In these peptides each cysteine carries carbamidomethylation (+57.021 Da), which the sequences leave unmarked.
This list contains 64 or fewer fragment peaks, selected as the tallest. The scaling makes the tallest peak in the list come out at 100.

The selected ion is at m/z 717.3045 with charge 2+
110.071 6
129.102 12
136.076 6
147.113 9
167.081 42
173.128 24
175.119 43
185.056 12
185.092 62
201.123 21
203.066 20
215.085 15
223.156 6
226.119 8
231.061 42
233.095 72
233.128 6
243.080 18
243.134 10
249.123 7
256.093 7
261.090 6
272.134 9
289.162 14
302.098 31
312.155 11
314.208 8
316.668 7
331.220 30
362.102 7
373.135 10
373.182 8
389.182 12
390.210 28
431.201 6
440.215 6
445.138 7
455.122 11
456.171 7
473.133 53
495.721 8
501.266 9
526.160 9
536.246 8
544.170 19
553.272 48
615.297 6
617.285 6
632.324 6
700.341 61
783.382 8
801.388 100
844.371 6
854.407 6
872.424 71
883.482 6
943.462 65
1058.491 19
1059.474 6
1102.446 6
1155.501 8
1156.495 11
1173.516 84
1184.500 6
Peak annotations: 801.388: y6, 1173.516: y10, 233.095: a2, 872.424: y7, 943.462: y8, 700.341: y5, 473.133: b4-H2O, 553.272: y4, 175.119: y1, 231.061: internal N[Deamidated]D, 302.098: internal N[Deamidated]DA, 390.210: y3, 203.066: internal N[Deamidated]D-CO, 1058.491: y9, 544.170: b5-H2O, 243.080: b2-H2O, 289.162: y2, 1156.495: y10-NH3, 373.135: internal N[Deamidated]DAA, 272.134: y2-NH3, 536.246: y4-NH3, 1155.501: y10-H2O, 373.182: y3-NH3, 783.382: y6-H2O, 249.123: internal TF, 362.102: internal MN[Deamidated]D, 136.076: imm. Y, 854.407: y7-H2O, 261.090: b2
Top candidate: EMN[Deamidated]DAATFYTNR [firm]
Modifications: deamidation on N3
Calculated mass: 1432.5929 Da
Mass error: +1.1 ppm
Taxon: Homo sapiens
Order not shown by the fragments: E1-M2

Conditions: The sample comes from Homo sapiens. Sample details: clinical group: histologically normal; time: adult; material: prostate; extract: basic reversed-phase peptide fractionation; method: basic reversed-phase fractionation, LTQ Orbitrap Elite; fraction: 21. The digestion used trypsin. Fragment ions were generated by HCD.